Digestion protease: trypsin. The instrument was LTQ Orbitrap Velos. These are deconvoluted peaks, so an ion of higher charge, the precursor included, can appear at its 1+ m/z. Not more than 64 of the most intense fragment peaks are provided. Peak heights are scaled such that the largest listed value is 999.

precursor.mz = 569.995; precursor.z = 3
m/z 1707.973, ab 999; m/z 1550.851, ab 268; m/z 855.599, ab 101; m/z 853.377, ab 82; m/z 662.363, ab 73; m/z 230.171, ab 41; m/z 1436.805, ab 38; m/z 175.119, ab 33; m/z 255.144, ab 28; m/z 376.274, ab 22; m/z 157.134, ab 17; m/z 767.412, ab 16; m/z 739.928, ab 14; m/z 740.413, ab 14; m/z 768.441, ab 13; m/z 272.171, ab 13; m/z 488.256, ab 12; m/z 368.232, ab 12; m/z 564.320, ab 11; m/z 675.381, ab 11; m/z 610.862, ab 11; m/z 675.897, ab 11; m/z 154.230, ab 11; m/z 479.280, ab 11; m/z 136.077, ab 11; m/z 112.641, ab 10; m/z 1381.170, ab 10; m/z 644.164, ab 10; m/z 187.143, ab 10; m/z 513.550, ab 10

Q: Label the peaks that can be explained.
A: 175.12 (y1 +R), 272.17 (y2 +P), 855.60 (y5 +LK(+229.16)L), 610.86 (y8++ +YSD), 675.38 (y9++ +E), 488.26 (b2 +(+229.16)-EE), 853.38 (b5 +YSD), 662.36 (b7++ +LK(+229.16)), 1436.81 (b8 +L), 255.14 (y2-NH3), 368.23 (y3-NH3), 564.32 (prec-NH3+++), 1707.97 (prec), 136.08 (Y immonium), 230.17 (cleaved tag)

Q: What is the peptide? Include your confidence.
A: {"(+229.16)-EEYSDLK(+229.16)LPR": "confident"}